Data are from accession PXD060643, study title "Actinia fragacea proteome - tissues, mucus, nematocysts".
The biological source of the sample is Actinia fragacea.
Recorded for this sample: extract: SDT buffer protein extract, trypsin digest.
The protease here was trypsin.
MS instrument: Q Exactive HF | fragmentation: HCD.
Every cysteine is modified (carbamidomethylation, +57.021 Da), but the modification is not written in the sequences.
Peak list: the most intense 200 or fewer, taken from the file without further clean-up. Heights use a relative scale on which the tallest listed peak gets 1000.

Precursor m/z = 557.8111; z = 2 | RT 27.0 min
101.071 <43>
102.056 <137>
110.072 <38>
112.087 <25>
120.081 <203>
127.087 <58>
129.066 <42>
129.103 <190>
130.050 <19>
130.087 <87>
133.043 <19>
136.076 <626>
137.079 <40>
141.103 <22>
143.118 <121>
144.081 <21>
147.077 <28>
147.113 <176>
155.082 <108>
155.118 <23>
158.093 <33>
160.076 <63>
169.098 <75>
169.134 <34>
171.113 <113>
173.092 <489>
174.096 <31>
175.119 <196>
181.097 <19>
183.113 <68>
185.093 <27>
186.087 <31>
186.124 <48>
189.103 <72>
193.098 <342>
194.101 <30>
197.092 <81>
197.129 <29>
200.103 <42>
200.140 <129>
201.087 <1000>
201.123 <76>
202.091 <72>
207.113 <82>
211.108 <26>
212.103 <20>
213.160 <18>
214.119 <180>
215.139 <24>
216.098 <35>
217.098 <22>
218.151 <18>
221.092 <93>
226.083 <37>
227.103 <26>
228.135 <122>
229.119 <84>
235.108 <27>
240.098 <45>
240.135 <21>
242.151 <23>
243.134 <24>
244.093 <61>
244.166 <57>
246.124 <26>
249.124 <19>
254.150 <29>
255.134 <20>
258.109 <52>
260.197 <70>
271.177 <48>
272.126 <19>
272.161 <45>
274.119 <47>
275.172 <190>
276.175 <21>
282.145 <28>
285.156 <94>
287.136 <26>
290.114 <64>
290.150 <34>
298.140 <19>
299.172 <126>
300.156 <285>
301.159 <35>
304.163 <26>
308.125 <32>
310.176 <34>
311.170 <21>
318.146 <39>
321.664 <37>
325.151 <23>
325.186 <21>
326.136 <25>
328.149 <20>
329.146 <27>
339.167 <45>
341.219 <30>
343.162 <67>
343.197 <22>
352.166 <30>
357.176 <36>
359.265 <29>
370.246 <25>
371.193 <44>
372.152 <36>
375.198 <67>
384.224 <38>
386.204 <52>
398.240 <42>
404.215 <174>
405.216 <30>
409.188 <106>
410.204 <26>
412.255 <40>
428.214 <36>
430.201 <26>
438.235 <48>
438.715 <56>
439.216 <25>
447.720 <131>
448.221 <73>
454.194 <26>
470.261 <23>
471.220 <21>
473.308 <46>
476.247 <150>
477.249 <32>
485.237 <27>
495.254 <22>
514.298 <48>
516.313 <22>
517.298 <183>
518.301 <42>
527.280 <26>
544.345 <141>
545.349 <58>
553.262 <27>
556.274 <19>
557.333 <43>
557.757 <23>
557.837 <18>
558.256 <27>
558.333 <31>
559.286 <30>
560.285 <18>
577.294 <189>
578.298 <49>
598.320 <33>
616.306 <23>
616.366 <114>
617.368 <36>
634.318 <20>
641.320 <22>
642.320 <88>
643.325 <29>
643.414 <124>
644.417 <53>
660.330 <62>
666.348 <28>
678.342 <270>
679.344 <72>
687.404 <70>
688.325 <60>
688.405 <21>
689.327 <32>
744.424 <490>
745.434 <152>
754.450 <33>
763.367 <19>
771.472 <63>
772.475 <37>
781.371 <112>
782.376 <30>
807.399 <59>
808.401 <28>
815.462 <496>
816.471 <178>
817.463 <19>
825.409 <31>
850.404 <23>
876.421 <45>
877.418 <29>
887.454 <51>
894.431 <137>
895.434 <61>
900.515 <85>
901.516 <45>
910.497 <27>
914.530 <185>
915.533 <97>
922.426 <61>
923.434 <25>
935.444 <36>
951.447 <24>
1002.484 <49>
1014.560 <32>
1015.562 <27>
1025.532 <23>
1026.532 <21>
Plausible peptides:
* AEVAGAVIEGAK: 0.99
Modified residues: none
Monoisotopic mass: 1113.6030 Da
Error: +4.2 ppm
Share of listed intensity explained: 41%
Bond coverage: 10 of 11
Protein: DELTA-actitoxin-Afr1b (P0DUW8)
Residues: 2-13
Precursor neutral mass: 1113.608 Da
Order not shown by the fragments: A1-E2
Assigned peaks: 102.06 immonium E, 129.10 y1-H2O, 130.09 y1-NH3, 147.11 y1, 173.09 a2, 174.10 a2 M+1, 200.10 internal AGA, 200.14 y2-H2O, 201.09 b2, 201.12 y2-NH3, 202.09 b2 M+1, 218.15 y2, 228.14 internal VAG, 240.10 internal EGA-H2O, 258.11 internal EGA, 272.16 a3, 275.17 y3, 276.18 y3 M+1, 282.15 b3-H2O, 299.17 internal VAGA, 300.16 b3, 301.16 b3 M+1, 341.22 internal GAVI, 343.20 a4, 357.18 internal EVAG, 371.19 b4, 386.20 y4-H2O, 404.22 y4, 405.22 y4 M+1, 410.20 b5-H2O, 428.21 b5, 517.30 y5, 518.30 y5 M+1, 598.32 b7, 616.37 y6, 617.37 y6 M+1, 687.40 y7, 688.41 y7 M+1, 744.42 y8, 745.43 y8 M+1, 815.46 y9, 816.47 y9 M+1, 914.53 y10, 915.53 y10 M+1